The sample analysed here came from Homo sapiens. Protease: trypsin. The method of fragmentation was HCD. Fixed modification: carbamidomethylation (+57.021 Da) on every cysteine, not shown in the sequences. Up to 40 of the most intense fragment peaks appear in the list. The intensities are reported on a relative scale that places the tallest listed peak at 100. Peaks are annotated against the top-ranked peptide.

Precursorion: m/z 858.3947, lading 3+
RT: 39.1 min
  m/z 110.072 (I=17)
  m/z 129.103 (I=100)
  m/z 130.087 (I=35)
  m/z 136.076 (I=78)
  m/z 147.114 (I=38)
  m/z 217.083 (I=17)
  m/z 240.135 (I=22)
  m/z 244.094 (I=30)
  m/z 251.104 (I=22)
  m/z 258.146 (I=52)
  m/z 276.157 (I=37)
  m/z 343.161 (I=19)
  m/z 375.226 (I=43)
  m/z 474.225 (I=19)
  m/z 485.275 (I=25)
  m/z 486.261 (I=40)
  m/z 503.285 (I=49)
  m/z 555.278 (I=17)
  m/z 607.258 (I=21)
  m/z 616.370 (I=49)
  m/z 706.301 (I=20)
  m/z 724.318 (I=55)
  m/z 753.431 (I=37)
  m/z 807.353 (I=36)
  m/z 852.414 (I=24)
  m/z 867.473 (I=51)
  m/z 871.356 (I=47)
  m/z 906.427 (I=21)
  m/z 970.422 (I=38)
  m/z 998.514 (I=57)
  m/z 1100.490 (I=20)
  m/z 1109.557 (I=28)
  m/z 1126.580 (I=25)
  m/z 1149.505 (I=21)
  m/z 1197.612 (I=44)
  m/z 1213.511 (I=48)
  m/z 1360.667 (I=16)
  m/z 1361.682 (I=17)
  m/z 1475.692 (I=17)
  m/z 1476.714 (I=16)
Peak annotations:
110.07,imm. H
129.10,y1-H2O
130.09,y1-NH3
136.08,imm. Y
147.11,y1
217.08,internal SE
244.09,internal QD
251.10,internal SY
258.15,y2-H2O
276.16,y2
343.16,internal VQD
375.23,y3
474.23,b4
485.28,y4-H2O
486.26,y4-NH3
503.29,y4
555.28,y9-NH3++
607.26,b10++
616.37,y5
706.30,b6-H2O
724.32,b6
753.43,y6
807.35,b7-CH4SO
867.47,y7
871.36,b7
906.43,b8-CH4SO
970.42,b8
998.51,y8
1109.56,y9-NH3
1126.58,y9
1149.51,b10-CH4SO
1197.61,y10
1213.51,b10
1360.67,y11
1361.68,y11 isotope
1475.69,y12
First choice: KSEESYM[+15.9949]VQDYAQMNHIQVEK - near certain
Chemical formula: C109H169N29O39S2
Calculated mass: 2572.1574 Da
Precursor mass error: +1.9 ppm
Share of listed intensity explained: 94%
Source protein: Rho guanine nucleotide exchange factor 16 (ARHGEF16, Q5VV41)
Protein positions: 541-561
Species: Homo sapiens
Measured neutral mass: 2572.162 Da
Order taken from the database: K1-E4, S5-Y6